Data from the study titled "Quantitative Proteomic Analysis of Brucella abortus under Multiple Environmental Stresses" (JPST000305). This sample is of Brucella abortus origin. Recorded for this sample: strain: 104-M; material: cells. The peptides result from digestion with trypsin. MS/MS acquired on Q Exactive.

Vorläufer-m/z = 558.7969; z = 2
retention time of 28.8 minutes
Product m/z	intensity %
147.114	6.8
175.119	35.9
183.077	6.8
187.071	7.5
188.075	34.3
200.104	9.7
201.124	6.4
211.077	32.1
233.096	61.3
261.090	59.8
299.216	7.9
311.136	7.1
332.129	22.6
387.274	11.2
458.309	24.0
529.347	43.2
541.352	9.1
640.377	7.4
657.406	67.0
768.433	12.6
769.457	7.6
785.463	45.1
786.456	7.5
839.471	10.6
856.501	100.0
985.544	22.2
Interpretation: MEAQQAALVR
Confidence: 99%
Modified residues: none
Chemical formula: C46H81N15O15S
Monoisotopic mass: 1115.5757 Da
Matched intensity: 80%
Bonds covered: 8 of 9
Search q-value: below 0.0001
From protein: ABC transporter, ATP-binding/permease protein (BruAb2_0713, Q577R5)
Neutral mass: 1115.579 Da
Residues whose order the peaks leave open: L8-V9
Explained peaks: 856.501 y8 | 657.406 y6 | 233.096 a2 | 261.090 b2 | 785.463 y7 | 529.347 y5 | 175.119 y1 | 458.309 y4 | 332.129 b3 | 985.544 y9 | 768.433 y7-NH3 | 387.274 y3 | 839.471 y8-NH3 | 200.104 internal-AQ | 640.377 y6-NH3